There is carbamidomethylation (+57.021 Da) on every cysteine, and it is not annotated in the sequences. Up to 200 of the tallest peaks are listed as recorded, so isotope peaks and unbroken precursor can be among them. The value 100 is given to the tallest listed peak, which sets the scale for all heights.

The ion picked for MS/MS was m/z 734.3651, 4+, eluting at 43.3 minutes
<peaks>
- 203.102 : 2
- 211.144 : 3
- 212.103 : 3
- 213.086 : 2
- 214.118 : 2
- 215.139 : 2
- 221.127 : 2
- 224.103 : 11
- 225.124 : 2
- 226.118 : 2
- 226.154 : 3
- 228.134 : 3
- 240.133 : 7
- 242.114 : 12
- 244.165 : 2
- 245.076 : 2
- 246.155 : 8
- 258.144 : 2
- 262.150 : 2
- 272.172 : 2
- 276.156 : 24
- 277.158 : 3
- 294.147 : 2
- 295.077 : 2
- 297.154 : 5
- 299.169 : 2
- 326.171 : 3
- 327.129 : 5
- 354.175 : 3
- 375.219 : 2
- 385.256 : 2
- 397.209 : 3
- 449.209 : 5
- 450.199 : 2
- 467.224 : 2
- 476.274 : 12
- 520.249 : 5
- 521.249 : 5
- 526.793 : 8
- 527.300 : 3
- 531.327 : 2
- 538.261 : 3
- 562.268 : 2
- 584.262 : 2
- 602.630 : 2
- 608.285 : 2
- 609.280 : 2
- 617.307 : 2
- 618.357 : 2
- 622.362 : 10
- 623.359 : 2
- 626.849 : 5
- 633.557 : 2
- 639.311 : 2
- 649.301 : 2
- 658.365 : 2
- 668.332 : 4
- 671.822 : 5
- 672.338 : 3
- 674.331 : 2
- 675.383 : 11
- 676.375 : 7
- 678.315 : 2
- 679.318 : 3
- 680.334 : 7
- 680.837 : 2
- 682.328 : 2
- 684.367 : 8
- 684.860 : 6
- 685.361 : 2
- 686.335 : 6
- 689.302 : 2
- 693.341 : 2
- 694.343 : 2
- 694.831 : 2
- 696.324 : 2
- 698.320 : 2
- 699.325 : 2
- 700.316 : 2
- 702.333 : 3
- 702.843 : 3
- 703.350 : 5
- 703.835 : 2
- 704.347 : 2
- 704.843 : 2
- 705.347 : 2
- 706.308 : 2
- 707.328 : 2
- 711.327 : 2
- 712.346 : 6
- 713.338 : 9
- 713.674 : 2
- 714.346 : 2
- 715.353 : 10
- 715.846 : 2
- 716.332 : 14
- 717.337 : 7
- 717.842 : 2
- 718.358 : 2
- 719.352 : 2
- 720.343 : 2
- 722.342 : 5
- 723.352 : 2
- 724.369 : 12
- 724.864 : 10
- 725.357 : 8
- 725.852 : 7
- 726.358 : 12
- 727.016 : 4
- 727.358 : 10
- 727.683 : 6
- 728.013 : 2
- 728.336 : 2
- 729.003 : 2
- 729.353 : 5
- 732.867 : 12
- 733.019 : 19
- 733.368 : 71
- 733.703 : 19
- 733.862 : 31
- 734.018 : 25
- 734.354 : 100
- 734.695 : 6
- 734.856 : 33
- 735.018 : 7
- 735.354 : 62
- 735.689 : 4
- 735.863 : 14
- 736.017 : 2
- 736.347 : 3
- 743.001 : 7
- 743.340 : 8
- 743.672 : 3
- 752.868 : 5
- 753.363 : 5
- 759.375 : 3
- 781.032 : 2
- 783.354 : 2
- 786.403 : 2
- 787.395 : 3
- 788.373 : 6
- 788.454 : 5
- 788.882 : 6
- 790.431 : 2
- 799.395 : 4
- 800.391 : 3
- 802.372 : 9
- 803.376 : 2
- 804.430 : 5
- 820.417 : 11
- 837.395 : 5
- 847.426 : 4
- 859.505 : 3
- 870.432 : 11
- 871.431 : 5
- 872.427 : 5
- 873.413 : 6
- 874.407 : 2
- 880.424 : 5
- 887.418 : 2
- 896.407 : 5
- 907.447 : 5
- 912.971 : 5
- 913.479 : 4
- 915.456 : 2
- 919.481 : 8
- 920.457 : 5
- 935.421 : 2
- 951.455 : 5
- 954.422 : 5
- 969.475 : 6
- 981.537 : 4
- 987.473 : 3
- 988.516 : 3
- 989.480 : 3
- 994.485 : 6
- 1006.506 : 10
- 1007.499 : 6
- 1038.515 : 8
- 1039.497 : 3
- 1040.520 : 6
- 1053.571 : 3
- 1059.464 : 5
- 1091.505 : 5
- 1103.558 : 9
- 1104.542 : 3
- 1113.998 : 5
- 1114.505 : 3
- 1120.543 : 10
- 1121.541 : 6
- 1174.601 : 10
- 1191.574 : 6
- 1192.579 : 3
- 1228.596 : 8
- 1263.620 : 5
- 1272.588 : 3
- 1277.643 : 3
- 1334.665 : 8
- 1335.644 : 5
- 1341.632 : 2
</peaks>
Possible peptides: no reliable match
Precursor neutral mass: 2933.431 Da

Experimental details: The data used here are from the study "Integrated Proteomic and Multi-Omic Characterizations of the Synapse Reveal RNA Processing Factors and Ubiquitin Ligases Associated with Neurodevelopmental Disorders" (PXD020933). The study's record names Homo sapiens and Mus musculus. Recorded for this sample: strain: hiPSC-derived induced neurons; material: induced neurons; time: 3 weeks; extract: postsynaptic density fraction. Proteolysis was carried out with trypsin. Acquisition: HCD on Q Exactive.